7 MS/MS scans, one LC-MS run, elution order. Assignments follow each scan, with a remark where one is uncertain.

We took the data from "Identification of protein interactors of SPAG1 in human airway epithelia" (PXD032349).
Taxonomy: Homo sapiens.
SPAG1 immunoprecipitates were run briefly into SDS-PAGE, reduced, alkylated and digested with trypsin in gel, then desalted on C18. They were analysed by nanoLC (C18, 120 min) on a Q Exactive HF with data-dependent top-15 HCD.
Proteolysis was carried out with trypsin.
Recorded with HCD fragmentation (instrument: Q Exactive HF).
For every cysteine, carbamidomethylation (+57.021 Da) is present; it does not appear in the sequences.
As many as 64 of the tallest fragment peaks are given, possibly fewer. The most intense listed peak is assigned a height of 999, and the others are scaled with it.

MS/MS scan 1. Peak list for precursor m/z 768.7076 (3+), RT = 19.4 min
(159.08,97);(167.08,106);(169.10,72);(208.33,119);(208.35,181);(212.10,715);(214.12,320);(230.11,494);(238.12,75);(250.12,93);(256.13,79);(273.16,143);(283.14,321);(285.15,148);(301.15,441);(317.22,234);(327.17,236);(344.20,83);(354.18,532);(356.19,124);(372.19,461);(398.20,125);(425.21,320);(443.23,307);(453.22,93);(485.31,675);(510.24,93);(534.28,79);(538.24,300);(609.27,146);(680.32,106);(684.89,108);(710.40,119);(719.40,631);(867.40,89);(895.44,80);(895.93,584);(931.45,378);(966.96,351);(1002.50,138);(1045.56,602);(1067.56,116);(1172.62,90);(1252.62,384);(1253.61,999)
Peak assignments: 317.22 [y3 +GLK], 485.31 [y5 +PA], 1253.61 [y14], 867.40 [y20^2+], 895.93 [y21^2+ +G], 931.45 [y22^2+ +A], 966.96 [y23^2+ +A], 1002.50 [y24^2+ +A], 159.08 [b2 +AS], 230.11 [b3 +A], 301.15 [b4 +A], 372.19 [b5 +A], 443.23 [b6 +A], 356.19 [y7-H2O^2+], 212.10 [b3-H2O], 283.14 [b4-H2O], 354.18 [b5-H2O], 425.21 [b6-H2O], 273.16 [a4], 344.20 [a5], 169.10 [internal PA], 214.12 [internal AAA], 285.15 [internal AAAA]
Matches: {"ASAAAAAGGGATGHPGGGQGAEN(deam)PAGLK": 0.75, "ASAAAAAGGGATGHPGGGQ(deam)GAENPAGLK": 0.15}
These differ only in where the modification sits.

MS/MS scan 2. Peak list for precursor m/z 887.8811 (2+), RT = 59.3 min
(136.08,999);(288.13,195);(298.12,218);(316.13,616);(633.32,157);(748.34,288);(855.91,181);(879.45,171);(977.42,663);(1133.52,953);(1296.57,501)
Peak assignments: 633.32 [y5], 748.34 [y6 +D], 977.42 [y8 +NN(deam)], 1133.52 [y10 +GV], 1296.57 [y11 +Y], 316.13 [b2 +EW], 298.12 [b2-H2O], 288.13 [a2], 136.08 [immonium Y]
Matches: {"EWYYGVNN(deam)DSLEER": 0.70, "EWYYGVN(deam)NDSLEER": 0.20}
These differ only in where the modification sits.

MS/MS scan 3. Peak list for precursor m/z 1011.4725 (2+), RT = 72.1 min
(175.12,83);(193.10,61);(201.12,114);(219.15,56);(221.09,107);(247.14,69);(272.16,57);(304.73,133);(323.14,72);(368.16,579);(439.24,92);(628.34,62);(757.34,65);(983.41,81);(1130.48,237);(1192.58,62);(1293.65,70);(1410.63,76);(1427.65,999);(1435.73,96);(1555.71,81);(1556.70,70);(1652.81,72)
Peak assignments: 175.12 [y1 +R], 983.41 [y8], 1130.48 [y9 +F], 1427.65 [y12 +PTV], 221.09 [b2 +GY], 368.16 [b3 +F], 1410.63 [y12-NH3], 193.10 [a2], 201.12 [internal TV], 219.15 [internal FV-CO], 247.14 [internal FV]
Matches: {"GYFVQPTVFSNVTDEM(diox)R": 0.35}

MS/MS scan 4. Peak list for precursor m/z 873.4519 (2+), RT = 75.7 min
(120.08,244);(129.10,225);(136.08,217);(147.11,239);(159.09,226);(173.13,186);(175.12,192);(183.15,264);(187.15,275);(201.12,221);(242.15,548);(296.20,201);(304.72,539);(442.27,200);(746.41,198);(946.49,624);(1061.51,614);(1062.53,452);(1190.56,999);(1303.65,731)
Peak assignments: 175.12 [y1 +R], 746.41 [y6], 946.49 [y8 +AE], 1061.51 [y9 +D], 1190.56 [y10 +E], 1303.65 [y11 +L], 201.12 [b2 +LS], 442.27 [b4 +LQ], 296.20 [b3-H2O], 173.13 [a2], 242.15 [internal LQ]
Matches: {"LSLQLEDAETDELLR picked at isotope +1": 0.99}
PTMs: none
Calculated mass: 1743.8891 Da

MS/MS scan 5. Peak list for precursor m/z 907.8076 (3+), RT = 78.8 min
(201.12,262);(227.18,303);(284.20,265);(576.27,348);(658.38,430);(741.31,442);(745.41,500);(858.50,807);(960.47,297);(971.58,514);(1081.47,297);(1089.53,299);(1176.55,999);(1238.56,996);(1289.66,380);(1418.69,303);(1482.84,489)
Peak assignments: 658.38 [y6], 745.41 [y7 +S], 858.50 [y8 +L], 971.58 [y9 +L], 1482.84 [y14], 741.31 [b7], 1238.56 [b12], 201.12 [internal LS]
Matches: {"REDGGPEPEGTLPAETLLLSSPVEVK picked at isotope +1": 0.60}

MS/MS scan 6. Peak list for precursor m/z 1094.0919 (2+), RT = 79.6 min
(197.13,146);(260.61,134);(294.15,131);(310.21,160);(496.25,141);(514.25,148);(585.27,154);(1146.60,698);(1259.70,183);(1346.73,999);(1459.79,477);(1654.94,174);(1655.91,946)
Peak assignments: 1146.60 [y11], 1259.70 [y12 +I], 1346.73 [y13 +S], 1459.79 [y14 +I], 1655.91 [y16 +PV], 514.25 [b5-H2O], 197.13 [internal PV], 310.21 [internal PVI]
Matches: {"LSTTEPVISISSNN(deam)AVIELAK": 0.40, "LSTTEPVISISSN(deam)NAVIELAK": 0.40}
These differ only in where the modification sits.

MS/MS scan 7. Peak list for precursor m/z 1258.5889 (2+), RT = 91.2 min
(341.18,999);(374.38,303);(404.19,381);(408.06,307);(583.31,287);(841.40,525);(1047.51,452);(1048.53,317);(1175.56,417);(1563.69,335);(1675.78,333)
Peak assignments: 404.19 [y3 +NDR], 1047.51 [y9], 1175.56 [y10 +Q], 1675.78 [y14], 341.18 [b3 +(ac)-LGQ], 583.31 [b5 +LE], 841.40 [b7 +EE]
Matches: {"(ac)-LGQLEEELEEEQSNSELLNDR": 0.40}